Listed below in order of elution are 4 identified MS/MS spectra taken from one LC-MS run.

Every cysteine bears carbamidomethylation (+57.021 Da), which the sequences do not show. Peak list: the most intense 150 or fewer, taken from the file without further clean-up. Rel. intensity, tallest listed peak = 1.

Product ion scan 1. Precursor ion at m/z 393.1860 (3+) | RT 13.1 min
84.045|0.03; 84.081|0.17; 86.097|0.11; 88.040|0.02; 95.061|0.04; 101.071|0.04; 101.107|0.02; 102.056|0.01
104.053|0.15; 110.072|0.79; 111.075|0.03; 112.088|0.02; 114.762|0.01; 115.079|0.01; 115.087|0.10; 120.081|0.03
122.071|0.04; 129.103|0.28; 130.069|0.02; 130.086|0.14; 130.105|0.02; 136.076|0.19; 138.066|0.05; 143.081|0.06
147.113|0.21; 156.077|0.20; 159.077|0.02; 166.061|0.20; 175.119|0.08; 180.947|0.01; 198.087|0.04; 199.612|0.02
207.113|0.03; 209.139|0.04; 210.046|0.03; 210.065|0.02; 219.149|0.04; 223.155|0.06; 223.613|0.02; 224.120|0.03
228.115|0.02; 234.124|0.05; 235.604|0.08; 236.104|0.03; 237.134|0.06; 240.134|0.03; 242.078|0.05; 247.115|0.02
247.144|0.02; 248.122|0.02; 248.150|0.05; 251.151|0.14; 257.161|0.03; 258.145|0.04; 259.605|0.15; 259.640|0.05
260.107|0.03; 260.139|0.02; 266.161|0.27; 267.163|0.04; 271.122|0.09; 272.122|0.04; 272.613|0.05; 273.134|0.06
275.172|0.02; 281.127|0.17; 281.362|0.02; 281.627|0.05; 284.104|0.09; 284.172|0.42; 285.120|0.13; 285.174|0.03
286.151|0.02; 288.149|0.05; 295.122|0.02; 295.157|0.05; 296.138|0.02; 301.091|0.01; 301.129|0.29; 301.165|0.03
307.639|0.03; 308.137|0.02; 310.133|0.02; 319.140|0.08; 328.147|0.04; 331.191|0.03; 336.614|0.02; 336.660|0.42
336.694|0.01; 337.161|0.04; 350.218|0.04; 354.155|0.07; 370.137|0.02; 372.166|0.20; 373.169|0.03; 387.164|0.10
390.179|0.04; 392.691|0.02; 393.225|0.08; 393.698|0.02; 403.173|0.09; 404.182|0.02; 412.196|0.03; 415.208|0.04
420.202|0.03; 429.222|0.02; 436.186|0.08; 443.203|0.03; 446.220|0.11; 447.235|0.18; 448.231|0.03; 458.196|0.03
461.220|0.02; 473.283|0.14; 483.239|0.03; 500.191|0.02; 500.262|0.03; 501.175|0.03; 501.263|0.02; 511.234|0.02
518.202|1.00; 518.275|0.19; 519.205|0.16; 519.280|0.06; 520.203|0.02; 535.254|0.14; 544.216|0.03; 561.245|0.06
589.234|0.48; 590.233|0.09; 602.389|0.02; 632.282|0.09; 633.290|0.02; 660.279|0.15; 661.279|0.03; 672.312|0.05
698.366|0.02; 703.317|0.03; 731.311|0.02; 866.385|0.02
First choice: MRDDAAAYHK, 0.99
Cleavages seen: 8 of 9; Organism: Caenorhabditis elegans
Ions assigned: immonium K-NH3 at 84.081, immonium D at 88.040, immonium K at 101.107, immonium M at 104.053, immonium H at 110.072, immonium H 13C at 111.075, immonium R-NH3 at 112.088, int. AA-CO at 115.087, y1-H2O at 129.103, y1-NH3 at 130.086, y1-H2O 13C at 130.105, immonium Y at 136.076, int. AA at 143.081, y1 at 147.113, y3++ at 224.120, b4++ at 259.605, y4++ at 259.640, b4++ 13C at 260.107, y4++ 13C at 260.139, y2-H2O at 266.161, y2-H2O 13C at 267.163, b2-NH3 at 271.122, b2-NH3 13C at 272.122, int. YH-CO at 273.134, y2 at 284.172, y2 13C at 285.174, b2 at 288.149, b5++ at 295.122, y5++ at 295.157, int. YH at 301.129, int. AYH at 372.166, int. AYH 13C at 373.169, int. RDD at 387.164, b3 at 403.173, y3-H2O at 429.222, int. AAYH at 443.203, y3 at 447.235, int. RDDA at 458.196, b4-H2O at 500.191, y4-H2O at 500.262, b4-NH3 at 501.175, y4-H2O 13C at 501.263, b4 at 518.202, y4 at 518.275, b4 13C at 519.205, y4 13C at 519.280, a5 at 561.245, b5 at 589.234, b5 13C at 590.233, a6 at 632.282, a6 13C at 633.290, b6 at 660.279, b6 13C at 661.279, a7 at 703.317, b7 at 731.311

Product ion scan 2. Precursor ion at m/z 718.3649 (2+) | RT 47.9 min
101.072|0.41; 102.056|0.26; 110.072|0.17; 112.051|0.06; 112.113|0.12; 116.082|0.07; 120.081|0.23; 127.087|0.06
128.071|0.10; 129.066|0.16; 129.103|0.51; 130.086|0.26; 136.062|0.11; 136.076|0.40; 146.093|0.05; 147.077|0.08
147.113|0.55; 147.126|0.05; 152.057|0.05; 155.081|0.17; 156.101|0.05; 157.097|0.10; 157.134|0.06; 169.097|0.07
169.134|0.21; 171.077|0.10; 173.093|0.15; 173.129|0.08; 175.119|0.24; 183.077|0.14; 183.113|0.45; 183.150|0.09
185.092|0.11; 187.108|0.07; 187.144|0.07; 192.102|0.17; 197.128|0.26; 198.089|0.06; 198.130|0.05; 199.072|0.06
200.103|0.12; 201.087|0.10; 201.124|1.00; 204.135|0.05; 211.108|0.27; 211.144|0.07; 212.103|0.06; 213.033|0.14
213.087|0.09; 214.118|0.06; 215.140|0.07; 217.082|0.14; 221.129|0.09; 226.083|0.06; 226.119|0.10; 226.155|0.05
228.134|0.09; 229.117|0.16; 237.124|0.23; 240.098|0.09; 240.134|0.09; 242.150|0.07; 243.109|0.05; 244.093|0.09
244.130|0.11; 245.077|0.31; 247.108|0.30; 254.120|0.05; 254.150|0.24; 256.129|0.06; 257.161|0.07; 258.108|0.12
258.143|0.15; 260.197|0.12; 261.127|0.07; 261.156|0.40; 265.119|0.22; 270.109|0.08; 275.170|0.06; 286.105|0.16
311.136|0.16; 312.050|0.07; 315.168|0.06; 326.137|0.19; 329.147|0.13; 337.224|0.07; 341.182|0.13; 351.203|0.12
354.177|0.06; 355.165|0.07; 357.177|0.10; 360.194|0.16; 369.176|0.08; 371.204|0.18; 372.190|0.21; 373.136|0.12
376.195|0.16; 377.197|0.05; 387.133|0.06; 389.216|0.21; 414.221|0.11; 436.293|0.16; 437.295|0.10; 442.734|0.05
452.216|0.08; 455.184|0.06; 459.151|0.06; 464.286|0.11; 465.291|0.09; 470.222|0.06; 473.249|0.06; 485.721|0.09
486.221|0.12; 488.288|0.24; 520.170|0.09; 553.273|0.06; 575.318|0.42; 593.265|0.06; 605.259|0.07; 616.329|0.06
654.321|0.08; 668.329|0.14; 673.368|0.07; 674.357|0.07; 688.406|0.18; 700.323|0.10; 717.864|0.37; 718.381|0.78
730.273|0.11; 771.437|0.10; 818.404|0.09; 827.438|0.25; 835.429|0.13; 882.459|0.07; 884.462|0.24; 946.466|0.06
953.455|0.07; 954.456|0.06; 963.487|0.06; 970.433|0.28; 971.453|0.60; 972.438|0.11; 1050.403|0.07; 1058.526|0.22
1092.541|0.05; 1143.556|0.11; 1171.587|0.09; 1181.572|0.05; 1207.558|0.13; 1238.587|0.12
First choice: YTLSSGPGGQNVQK, 0.95
Cleavages seen: 8 of 13; Organism: Caenorhabditis elegans
Ions assigned: immonium Q at 101.072, y1-H2O at 129.103, y1-NH3 at 130.086, immonium Y at 136.076, y1 at 147.113, int. GPG at 212.103, a2 at 237.124, int. GGQ at 243.109, b2-H2O at 247.108, y2-H2O at 257.161, y2-NH3 at 258.143, b2 at 265.119, y2 at 275.170, int. SSGP at 329.147, y7-NH3++ at 357.177, b3-H2O at 360.194, y8++ at 414.221, y9++ at 442.734, y4 at 488.288, int. PGGQNV at 553.273, y6 at 673.368, y8 at 827.438, y9 at 884.462, y11 at 1058.526, b12-H2O at 1143.556

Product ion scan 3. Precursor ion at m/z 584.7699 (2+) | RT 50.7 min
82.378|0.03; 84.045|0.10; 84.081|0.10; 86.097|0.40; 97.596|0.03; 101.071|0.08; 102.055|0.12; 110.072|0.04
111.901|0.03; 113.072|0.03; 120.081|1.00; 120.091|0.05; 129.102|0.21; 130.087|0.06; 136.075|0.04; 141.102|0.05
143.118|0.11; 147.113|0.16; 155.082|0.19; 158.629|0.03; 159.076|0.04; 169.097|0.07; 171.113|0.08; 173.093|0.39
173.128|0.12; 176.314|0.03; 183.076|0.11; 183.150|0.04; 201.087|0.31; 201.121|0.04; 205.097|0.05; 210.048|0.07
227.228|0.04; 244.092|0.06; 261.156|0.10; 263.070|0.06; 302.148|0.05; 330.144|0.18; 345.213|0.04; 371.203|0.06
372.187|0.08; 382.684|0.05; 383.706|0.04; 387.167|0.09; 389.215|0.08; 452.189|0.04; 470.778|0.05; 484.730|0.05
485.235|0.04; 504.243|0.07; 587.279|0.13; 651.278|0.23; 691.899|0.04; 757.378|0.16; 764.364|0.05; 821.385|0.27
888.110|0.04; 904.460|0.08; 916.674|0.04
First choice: EAFGIM[Oxidation]DQNK, 0.99
Cleavages seen: 8 of 9
Ions assigned: immonium E-H2O at 84.045, immonium K-NH3 at 84.081, immonium L/I at 86.097, immonium Q at 101.071, a1 at 102.055, immonium F at 120.081, y1-H2O at 129.102, y1-NH3 at 130.087, int. GI-CO at 143.118, y1 at 147.113, int. GI at 171.113, a2 at 173.093, b2-H2O at 183.076, b2 at 201.087, int. FG at 205.097, int. DQ at 244.092, y2 at 261.156, int. M[Oxidation]D at 263.070, b3-H2O at 330.144, y3-H2O at 371.203, y3-NH3 at 372.187, y6++ at 382.684, b4-H2O at 387.167, y3 at 389.215, y8++ at 484.730, y8++ 13C at 485.235, y4 at 504.243, y5-CH4SO at 587.279, y5 at 651.278, y6 at 764.364, y7 at 821.385

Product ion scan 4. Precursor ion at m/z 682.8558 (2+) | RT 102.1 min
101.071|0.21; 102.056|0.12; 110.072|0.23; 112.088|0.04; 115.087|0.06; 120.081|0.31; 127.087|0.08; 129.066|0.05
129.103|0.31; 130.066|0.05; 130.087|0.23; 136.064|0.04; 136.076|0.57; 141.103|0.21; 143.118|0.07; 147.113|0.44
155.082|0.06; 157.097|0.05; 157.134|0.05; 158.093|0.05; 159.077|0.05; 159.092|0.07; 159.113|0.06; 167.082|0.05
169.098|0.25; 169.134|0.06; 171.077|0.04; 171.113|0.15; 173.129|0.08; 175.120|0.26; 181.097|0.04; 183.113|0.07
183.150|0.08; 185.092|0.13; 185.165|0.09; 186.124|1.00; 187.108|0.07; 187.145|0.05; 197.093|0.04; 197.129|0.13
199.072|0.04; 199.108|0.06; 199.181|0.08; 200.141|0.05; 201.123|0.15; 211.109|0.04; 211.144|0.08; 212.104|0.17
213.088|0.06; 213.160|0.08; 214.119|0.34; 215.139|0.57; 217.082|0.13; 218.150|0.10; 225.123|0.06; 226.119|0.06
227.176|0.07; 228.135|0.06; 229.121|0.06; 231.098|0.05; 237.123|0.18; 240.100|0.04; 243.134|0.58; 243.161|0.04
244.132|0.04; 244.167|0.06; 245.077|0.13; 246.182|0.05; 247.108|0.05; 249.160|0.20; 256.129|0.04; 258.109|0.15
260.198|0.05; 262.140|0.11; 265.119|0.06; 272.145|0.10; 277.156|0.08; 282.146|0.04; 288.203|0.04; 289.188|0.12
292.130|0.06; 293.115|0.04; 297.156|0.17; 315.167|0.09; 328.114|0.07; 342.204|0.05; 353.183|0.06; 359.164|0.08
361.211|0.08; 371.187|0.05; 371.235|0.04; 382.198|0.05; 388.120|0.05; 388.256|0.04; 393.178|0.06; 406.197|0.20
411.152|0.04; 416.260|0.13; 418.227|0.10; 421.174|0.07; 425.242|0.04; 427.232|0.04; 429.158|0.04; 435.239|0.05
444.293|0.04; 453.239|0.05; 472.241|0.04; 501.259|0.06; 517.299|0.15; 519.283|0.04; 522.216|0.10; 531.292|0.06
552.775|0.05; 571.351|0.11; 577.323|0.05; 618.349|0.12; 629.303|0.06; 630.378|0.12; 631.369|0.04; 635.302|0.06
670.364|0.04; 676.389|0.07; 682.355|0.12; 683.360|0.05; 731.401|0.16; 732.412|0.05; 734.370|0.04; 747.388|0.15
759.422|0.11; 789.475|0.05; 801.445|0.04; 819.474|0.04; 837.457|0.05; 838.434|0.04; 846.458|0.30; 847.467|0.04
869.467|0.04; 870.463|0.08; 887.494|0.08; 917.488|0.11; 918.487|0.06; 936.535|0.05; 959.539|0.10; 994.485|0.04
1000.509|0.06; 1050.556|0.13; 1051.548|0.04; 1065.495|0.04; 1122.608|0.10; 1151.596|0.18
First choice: NVTYQEIVEAAK, 0.99
Cleavages seen: 9 of 11; Organism: Caenorhabditis elegans
Ions assigned: immonium Q at 101.071, immonium E at 102.056, y1-H2O at 129.103, y1-NH3 at 130.087, immonium Y at 136.076, y1 at 147.113, a2 at 186.124, b2-NH3 at 197.093, y2-H2O at 200.141, y2-NH3 at 201.123, b2 at 214.119, y2 at 218.150, y3 at 289.188, b3-H2O at 297.156, b3 at 315.167, int. EIV at 342.204, int. TYQ at 393.178, y4 at 418.227, int. YQE at 421.174, y8-H2O++ at 435.239, y5 at 517.299, y6 at 630.378, y7 at 759.422, y8-H2O at 869.467, y8-NH3 at 870.463, y9 at 1050.556, y10 at 1151.596
Looks chimeric with: LEYIVETEQLK [z=2] - b2 at 243.134, y2 at 260.198, y3 at 388.256, b3 at 406.197, b4 at 519.283, b5 at 618.349, y6 at 747.388, y7 at 846.458, y8 at 959.539, y9 at 1122.608

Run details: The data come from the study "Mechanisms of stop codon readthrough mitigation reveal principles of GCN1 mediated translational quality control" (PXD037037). The study's record names Caenorhabditis elegans and Homo sapiens. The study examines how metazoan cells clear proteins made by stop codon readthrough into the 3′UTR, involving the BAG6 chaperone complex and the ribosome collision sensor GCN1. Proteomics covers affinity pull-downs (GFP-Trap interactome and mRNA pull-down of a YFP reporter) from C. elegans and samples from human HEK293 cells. Enzymatic digestion was performed using trypsin. For these measurements the instrument was Q Exactive HF and fragmentation was done by HCD.